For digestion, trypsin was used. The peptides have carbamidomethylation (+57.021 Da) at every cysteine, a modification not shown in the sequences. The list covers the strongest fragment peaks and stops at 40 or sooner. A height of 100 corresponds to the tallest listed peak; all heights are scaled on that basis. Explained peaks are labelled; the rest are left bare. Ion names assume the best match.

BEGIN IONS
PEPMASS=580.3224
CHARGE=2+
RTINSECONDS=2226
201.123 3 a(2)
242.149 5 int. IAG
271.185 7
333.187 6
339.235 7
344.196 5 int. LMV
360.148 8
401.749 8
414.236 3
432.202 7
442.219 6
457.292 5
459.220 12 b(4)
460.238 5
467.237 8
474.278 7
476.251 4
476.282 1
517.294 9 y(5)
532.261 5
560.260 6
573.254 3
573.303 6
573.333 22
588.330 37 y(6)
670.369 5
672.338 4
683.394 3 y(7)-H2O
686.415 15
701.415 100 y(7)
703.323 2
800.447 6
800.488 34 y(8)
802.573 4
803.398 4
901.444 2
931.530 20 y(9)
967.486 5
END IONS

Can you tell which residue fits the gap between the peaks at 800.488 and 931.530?
The observed gap, 131.042, agrees with the residue mass of methionine (M), 131.040.

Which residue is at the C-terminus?
K, lysine.

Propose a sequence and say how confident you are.
DLMVIAGEALK [secure]

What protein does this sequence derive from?
3-ketoacyl-CoA synthase (LOC104234356, A0A1U7X232, Nicotiana sylvestris), residues 331 to 341; the same sequence is also encoded elsewhere (other genes: 5).

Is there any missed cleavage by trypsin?
Missed sites: 0.